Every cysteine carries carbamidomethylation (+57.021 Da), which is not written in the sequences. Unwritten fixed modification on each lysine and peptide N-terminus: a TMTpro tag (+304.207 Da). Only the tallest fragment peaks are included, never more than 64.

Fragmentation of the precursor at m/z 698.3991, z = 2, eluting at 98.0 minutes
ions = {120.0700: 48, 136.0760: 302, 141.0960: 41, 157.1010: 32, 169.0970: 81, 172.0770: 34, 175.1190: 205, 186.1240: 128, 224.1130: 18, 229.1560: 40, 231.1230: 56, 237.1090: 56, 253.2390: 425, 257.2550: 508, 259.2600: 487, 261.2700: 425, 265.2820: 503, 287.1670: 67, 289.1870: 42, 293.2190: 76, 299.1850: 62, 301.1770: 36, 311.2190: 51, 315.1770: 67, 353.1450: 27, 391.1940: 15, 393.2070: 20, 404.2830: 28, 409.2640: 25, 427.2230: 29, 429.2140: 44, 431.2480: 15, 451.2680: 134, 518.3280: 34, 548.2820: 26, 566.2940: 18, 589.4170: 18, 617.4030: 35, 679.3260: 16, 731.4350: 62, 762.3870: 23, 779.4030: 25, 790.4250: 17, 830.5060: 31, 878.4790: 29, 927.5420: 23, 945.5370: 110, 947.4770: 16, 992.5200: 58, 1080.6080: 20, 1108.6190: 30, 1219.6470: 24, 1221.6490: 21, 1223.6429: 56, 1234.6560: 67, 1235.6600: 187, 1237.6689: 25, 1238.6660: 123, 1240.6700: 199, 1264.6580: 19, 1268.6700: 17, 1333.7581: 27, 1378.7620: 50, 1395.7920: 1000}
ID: VNVNVDYIR
P(correct): 0.99
Modified residues: only the fixed ones; Formula: C56[13C]7H103N15[15N]2O18; Theoretical neutral mass: 1394.7843 Da; Precursor error: -0.4 ppm; Matched intensity: 32%; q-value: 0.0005; Observed mass: 1394.784 Da; Order taken from the database: Y7-I8
Marked peaks: precursor+ 1395.7920, imm. Y 136.0760, y1+ 175.1190, y3+ 451.2680, b6+ 945.5370, b4+ 731.4350, y8+ 992.5200, b3+ 617.4030, b2+ 518.3280, b5+ 830.5060, y7+ 878.4790, b1+ 404.2830, y4-H2O+ 548.2820, y6+ 779.4030, y6-NH3+ 762.3870, y4+ 566.2940

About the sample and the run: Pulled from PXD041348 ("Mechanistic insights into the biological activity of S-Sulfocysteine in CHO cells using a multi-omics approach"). Sample source (organism): Cricetulus griseus. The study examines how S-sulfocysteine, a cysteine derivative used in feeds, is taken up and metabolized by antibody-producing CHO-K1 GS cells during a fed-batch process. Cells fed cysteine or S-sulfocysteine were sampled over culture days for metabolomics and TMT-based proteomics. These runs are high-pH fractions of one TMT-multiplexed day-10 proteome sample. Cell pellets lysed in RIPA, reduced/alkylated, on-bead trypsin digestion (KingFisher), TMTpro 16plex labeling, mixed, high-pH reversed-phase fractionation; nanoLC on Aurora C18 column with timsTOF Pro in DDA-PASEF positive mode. Sample details: run type: fraction series; strain: CHO-K1 GS; material: cells; extract: tryptic peptides, high pH reversed-phase fraction; fraction: fraction 2. Digestion: trypsin. Mass spectrometer used: timsTOF Pro.